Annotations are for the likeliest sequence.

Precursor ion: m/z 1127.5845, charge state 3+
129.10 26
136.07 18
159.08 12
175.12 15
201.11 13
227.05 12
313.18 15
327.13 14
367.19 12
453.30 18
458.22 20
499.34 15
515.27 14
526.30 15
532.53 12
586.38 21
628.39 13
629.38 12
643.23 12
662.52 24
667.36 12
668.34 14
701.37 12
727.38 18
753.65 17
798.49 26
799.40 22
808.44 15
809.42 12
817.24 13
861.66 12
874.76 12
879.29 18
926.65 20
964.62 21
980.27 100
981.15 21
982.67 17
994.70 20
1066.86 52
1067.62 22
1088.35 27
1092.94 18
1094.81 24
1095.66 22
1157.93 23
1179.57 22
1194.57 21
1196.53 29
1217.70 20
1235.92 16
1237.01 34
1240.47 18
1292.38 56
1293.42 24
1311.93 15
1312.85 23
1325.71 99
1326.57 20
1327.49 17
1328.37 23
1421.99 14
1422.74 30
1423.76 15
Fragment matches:
| m/z | ion |
|---|---|
| 980.27 | y16²⁺ |
| 1292.38 | y23²⁺ |
| 1422.74 | b15 |
| 798.49 | b8 |
| 1094.81 | y30³⁺ |
| 662.52 | b14²⁺ |
| 1179.57 | y9 |
| 586.38 | y4 |
| 458.22 | y3 |
| 727.38 | b7 |
| 499.34 | b5 |
| 1423.76 | b15 13C |
| 175.12 | y1 |
| 817.24 | b17²⁺ |
| 159.08 | Imm-W |
| 701.37 | y5 |
Putative peptide: VKGVDLDAPGSINGVPLLEVDLDSFEDKPWR
How sure: 0.90
Other candidates: none found
Modified residues: none
Calculated monoisotopic mass: 3379.7300 Da
Explained intensity: 30%
Backbone bonds with an ion: 12 of 30
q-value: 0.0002
From protein: Pre-mRNA 3'-end-processing factor FIP1 (Fip1l1, Q9D824)
Position in protein: 135-165
Organism: Mus musculus

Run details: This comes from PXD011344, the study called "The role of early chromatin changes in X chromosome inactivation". Origin (species): Mus musculus. Sample details: strain: TX1072 female embryonic stem cell line or derived clone; material: embryonic stem cell nuclear extract; extract: anti-FLAG immunoprecipitation, on-bead digest. Protease: trypsin. MS/MS on Orbitrap Fusion, fragmentation by HCD. Low-resolution MS/MS; allow 0.5 m/z on fragment masses.